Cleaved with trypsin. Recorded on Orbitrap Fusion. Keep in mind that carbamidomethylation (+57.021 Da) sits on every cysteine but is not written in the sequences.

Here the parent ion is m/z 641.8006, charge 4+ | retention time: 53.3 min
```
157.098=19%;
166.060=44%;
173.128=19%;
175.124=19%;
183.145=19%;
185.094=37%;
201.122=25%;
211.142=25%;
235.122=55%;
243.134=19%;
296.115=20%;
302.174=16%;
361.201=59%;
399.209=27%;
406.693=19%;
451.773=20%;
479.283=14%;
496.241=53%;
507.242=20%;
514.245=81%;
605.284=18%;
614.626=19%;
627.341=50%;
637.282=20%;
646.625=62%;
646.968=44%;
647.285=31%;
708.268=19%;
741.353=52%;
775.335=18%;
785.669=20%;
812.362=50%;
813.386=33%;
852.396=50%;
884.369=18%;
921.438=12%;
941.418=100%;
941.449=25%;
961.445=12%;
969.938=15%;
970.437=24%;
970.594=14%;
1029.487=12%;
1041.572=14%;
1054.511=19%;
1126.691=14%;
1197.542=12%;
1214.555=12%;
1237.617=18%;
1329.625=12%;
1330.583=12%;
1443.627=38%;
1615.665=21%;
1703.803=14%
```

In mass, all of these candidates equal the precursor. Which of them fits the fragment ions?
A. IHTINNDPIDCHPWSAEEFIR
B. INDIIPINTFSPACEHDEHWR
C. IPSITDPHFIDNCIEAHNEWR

C. Count the b and y ions that match: 0 for A, 2 for B and 11 for C.

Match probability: 0.99
Fragment ions: 211.142 b2, 302.174 int. SIT, 361.201 y2, 406.693 y6^2, 627.341 b6, 646.625 y15^3, 741.353 y5, 852.396 y13^2, 941.418 y7, 1029.487 b18-NH3^2, 1054.511 y8, 1197.542 y9-NH3, 1214.555 y9, 1443.627 y11, 1703.803 y13